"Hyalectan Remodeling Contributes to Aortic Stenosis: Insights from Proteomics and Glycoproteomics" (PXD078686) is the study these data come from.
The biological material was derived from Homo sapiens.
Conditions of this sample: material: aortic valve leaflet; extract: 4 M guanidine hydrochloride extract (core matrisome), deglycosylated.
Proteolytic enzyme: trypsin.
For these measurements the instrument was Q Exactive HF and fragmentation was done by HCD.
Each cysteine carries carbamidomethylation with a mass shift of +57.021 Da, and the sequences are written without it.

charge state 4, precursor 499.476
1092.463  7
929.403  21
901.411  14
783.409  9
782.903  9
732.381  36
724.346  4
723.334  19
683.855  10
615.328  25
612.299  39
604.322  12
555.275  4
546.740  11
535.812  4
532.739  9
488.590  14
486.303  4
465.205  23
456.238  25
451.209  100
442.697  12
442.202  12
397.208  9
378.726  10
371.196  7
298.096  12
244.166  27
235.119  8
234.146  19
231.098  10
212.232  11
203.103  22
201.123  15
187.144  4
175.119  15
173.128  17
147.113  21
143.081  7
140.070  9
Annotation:
| m/z | ion |
|---|---|
| 612.30 | y6 |
| 465.21 | b9 2+ |
| 147.11 | y1 |
| 929.40 | b9 |
| 723.33 | y7-NH3 |
| 234.15 | y2 |
| 901.41 | a9 |
| 298.10 | b2 |
| 546.74 | b10 2+ |
| 397.21 | y3 |
| 1092.46 | b10 |
| 555.28 | y5 |
Assignment: CHAGHLN(-17.03)GVYYQGGTYSK
ID confidence: doubtful
Neutral mass: 1993.875 Da